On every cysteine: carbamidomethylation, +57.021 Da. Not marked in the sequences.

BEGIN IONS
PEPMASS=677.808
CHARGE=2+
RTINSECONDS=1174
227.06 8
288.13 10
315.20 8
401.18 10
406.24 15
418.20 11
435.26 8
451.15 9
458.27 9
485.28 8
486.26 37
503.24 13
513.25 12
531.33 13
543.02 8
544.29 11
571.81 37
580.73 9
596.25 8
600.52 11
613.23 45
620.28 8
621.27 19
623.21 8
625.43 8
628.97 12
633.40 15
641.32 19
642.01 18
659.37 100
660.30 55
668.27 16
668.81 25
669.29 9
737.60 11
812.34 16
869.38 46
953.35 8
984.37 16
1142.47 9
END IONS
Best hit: IVGTDGPDGHCAR
Conf.: 99%
Elemental formula: C54H87N19O20S
Theoretical neutral mass: 1353.6095 Da
Intensity explained: 34%
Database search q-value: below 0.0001
Protein match: C-type lectin domain-containing protein (AB1Y20_004482, A0AB34IWJ8)
Taxon: Prymnesium parvum
Measured neutral mass: 1353.601 Da
Order not shown by the fragments: G3-T4, P7-H10, C11-R13
Ions assigned:
869.38,y8
486.26,b5
571.81,y11++
668.81,p-H2O++
621.27,y12++
812.34,y7
984.37,y9
406.24,y3
1142.47,y11
458.27,a5
623.21,b7-NH3
435.26,y8++

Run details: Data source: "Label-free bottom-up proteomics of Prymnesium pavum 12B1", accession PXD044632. The sample was prepared from Prymnesium parvum. The sample: strain: 12B1; material: lyophilized cell pellet; extract: tryptic peptides (urea/SDS lysate). The proteins were cleaved with trypsin. Instrument = Orbitrap Fusion; fragmentation = CID. The fragment scans are low resolution (about ±0.5 m/z).